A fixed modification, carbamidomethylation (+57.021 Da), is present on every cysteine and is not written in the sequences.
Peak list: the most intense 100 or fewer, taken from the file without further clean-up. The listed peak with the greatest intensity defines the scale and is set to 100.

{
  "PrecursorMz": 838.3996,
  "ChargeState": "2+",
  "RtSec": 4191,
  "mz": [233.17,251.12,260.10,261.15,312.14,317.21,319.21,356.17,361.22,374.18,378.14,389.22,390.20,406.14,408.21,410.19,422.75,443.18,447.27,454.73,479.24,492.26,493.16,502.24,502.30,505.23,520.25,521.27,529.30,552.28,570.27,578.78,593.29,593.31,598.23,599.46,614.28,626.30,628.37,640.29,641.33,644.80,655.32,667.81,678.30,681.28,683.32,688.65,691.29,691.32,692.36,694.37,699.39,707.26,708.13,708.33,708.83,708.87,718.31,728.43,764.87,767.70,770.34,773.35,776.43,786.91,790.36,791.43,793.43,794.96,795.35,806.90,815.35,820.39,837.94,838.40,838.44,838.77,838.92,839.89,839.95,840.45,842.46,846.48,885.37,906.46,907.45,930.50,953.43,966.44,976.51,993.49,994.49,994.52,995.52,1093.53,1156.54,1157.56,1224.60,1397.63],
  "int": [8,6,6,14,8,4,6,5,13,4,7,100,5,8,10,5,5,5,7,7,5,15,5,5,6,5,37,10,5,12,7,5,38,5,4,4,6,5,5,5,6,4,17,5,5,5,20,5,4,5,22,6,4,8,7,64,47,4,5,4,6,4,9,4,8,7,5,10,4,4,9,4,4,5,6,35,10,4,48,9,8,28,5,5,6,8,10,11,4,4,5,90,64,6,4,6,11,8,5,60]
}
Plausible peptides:
1) FIQMYSDVVM(+15.99)E(+14.02)VGK | 0.75
2) FIQMYSDVVM(+15.99)EVGK(+14.02) | 0.05
Neutral mass: 1674.785 Da
Fragment assignments, taking the likeliest candidate: 261.15 is b2, 361.22 is a3, 389.22 is b3, 502.24 is b4-H2O, 520.25 is b4, 529.30 is y5-CH4SO, 570.27 is y10-NH3++, 578.78 is y10++, 593.29 is y5, 655.32 is a5, 683.32 is b5, 692.36 is y6, 708.33 is y12++, 708.83 is y12++ 13C, 764.87 is y13++, 770.34 is b6, 791.43 is y7, 838.40 is precursor++, 885.37 is b7, 906.46 is y8, 966.44 is b8-H2O, 993.49 is y9, 994.49 is y9 13C, 1156.54 is y10, 1397.63 is y12-H2O

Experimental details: The proteins underwent trypsin digestion.